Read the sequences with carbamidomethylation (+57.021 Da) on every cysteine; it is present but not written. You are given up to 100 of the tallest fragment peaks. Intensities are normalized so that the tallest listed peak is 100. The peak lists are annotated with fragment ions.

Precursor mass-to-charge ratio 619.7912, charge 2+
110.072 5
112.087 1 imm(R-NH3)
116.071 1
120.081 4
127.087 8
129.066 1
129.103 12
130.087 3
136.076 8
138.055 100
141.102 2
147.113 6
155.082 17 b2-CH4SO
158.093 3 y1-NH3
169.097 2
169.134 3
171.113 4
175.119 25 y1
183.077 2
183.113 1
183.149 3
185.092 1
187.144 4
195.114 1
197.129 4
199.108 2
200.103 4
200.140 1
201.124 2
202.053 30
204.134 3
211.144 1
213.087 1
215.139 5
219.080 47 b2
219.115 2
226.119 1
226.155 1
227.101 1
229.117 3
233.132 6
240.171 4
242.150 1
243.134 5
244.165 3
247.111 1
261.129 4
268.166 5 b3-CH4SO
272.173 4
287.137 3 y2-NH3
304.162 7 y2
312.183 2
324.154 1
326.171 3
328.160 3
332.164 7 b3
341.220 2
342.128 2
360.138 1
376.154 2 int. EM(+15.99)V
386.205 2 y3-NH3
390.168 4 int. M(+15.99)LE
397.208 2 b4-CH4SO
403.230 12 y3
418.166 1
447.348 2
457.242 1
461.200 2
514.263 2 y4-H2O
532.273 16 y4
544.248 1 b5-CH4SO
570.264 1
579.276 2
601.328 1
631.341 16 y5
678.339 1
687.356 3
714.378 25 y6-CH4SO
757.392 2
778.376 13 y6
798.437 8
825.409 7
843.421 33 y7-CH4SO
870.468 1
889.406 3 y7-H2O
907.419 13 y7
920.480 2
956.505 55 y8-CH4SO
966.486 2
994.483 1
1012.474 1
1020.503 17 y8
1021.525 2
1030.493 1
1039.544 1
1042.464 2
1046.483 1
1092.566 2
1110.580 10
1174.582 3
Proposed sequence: AM(+15.99)LEM(+15.99)VEVER
Probability correct: 99%
Mods: oxidation on M2 and oxidation on M5 | Chemical formula: C50H87N13O19S2 | Calculated mass: 1237.5683 Da | Matched intensity: 50% | Backbone bonds with an ion: 8 of 9 | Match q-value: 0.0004 | Precursor neutral mass: 1237.568 Da | Stretches of unproven order: A1-M2

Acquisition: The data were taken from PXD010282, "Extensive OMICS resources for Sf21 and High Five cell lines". Species listed for the study: Spodoptera frugiperda and Trichoplusia ni. Recorded for this sample: strain: Sf21; material: cells; extract: tryptic peptides, high pH reversed-phase prefractionated; method: MaxQuant Andromeda peak list, HCD FTMS. Proteins were subjected to digestion with trypsin. Peaks come from MaxQuant's processed lists, in which most multiply charged fragments are given as 1+.